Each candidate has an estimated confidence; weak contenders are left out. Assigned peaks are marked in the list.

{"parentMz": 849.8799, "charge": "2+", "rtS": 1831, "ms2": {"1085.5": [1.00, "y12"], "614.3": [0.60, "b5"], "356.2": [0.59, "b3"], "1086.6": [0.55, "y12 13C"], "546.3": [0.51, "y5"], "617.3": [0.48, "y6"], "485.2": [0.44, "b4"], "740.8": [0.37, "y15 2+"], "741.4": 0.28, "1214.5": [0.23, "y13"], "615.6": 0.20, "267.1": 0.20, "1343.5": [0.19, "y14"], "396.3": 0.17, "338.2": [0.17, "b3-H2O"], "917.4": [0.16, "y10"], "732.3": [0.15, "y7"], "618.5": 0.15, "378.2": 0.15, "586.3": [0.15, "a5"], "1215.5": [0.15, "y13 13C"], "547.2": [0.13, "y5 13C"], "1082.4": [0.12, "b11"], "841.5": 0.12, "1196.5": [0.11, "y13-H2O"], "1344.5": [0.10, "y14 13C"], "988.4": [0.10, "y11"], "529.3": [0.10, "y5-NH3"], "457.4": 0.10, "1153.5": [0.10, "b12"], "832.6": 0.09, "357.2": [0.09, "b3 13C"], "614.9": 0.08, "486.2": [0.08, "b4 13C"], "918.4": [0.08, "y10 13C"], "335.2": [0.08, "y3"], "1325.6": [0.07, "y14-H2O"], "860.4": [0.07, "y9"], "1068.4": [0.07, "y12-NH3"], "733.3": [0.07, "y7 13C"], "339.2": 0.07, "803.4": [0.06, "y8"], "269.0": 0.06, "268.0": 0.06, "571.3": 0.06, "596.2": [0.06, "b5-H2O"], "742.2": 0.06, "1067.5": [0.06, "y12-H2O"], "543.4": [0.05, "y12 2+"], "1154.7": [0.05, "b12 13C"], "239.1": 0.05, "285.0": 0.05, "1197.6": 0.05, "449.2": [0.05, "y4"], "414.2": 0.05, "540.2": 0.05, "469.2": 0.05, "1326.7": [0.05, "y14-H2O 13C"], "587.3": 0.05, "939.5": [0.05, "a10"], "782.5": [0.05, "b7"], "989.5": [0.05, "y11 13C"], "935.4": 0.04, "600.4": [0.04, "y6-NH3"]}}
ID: AFHEEPAGGADAPNGMK, 99%
Modifications: none
Error: -0.9 ppm
Share of listed intensity explained: 77%
Precursor neutral mass: 1697.745 Da
Specificity: one end was not made by the enzyme

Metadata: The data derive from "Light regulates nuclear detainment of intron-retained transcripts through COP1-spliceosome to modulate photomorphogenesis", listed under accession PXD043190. The material is from Arabidopsis thaliana. Conditions of this sample: genotype: DCS5 overexpression (YFP tag); treatment: immunoprecipitation bait DCS5 (YFP tag). The digestion used trypsin. The fragmentation method was HCD, and the measurements were made on Orbitrap Fusion. MS2 resolution: low (0.5 m/z tolerance).